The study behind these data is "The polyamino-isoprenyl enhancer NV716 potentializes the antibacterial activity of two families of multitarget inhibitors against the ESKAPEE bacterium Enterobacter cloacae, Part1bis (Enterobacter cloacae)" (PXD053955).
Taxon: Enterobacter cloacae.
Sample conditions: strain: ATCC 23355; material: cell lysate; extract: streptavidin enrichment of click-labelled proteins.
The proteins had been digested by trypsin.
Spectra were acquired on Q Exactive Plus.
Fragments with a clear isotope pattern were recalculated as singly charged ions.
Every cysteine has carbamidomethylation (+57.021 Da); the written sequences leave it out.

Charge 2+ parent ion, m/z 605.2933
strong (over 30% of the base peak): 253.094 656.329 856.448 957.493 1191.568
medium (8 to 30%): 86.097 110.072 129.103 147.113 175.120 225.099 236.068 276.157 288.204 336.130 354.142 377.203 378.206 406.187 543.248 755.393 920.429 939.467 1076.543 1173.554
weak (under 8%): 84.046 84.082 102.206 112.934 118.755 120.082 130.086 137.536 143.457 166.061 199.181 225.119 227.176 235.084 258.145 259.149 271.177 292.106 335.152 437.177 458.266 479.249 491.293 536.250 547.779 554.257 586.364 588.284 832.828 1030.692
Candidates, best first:
* DHTTVLHACR (0.99)
PTMs: only the fixed ones
Elemental formula: C49H80N18O16S
Calculated mass: 1208.5720 Da
Organism: Enterobacter cloacae
Neutral mass: 1208.572 Da
Residues the ladder does not order: none
Fragment matches: L/I immonium (86.097) | H immonium (110.072) | y1 (175.120) | a2 (225.099) | b2-18 (235.084) | b2 (253.094) | y2 (335.152) | b3-18 (336.130) | b3 (354.142) | y6^2 (378.206) | y3 (406.187) | b4-18 (437.177) | y8^2 (479.249) | b5-18 (536.250) | y4 (543.248) | y9^2 (547.779) | b5 (554.257) | y5 (656.329) | y6 (755.393) | y7 (856.448) | y8 (957.493) | y9-18 (1076.543)